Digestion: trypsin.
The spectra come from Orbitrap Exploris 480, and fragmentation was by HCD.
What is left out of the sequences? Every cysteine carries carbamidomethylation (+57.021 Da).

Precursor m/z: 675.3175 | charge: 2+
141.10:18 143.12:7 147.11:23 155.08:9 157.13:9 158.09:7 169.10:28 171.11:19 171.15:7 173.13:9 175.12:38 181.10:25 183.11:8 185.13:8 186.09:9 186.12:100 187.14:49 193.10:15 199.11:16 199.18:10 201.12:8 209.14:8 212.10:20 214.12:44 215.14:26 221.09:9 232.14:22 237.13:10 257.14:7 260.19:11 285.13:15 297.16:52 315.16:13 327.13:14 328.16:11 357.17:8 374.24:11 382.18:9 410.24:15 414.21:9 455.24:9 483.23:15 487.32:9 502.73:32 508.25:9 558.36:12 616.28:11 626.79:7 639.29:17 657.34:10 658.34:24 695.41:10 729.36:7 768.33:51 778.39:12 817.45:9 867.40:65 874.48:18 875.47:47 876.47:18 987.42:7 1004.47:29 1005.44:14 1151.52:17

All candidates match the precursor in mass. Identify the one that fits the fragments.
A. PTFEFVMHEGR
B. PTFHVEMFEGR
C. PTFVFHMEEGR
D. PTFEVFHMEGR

(B)
Series b and y, matched ions: 7 for A, 12 for B, 8 for C and 7 for D.

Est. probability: 99%
Annotation:
y1-NH3	158.09
a2	171.11
y1	175.12
b2-H2O	181.10
b2	199.11
y2	232.14
b3-H2O	328.16
a4	455.24
b4	483.23
y8^2	502.73
y4	508.25
y10^2	626.79
y5	639.29
y6	768.33
y7	867.40
y8-NH3	987.42
y8	1004.47
y9	1151.52